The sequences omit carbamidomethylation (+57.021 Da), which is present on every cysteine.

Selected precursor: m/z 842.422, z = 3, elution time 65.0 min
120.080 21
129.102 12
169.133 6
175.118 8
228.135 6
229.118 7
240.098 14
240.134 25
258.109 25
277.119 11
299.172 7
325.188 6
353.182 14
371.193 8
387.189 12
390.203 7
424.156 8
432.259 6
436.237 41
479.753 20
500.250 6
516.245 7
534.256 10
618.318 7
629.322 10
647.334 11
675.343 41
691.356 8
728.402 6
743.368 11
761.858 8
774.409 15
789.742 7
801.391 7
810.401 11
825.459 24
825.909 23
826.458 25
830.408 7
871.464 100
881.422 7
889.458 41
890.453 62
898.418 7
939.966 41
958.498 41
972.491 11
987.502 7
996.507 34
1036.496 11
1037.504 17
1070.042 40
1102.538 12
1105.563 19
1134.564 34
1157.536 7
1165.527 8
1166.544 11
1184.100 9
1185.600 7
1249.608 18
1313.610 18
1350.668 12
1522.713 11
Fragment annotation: 432.259 y3; 618.318 y5; 675.343 y6; 774.409 y7; 871.464 y8; 436.237 y8^2; 958.498 y9; 479.753 y9^2; 1105.563 y10; 1350.668 y13; 1522.713 y15; 761.858 y15^2; 825.909 y16^2; 939.966 y18^2; 996.507 y19^2; 1070.042 y20^2; 1134.564 y21^2; 1184.100 y22^2; 387.189 b4; 534.256 b5; 129.102 y1-H2O; 881.422 y17-H2O^2; 987.502 y19-H2O^2; 240.134 b3-H2O; 516.245 b5-H2O; 728.402 b7-H2O; 229.118 VE internal; 277.119 EF internal; 390.203 EFI internal; 120.080 imm F
Proposed peptide: GTVEFIVEKGDGSTFSPVGGEERK
Conf.: 99%
Mods: none
Elemental formula: C110H173N29O39
Protein: Cytochrome P450 monooxygenase 37 (KIW84_044339, A0A9D5AVA3)
Residues: 243-266
Organism: Pisum sativum

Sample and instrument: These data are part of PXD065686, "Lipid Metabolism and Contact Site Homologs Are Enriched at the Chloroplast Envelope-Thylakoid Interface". Source organism: Lathyrus oleraceus. Proteolytic enzyme: trypsin. The instrument in this experiment was Orbitrap Eclipse.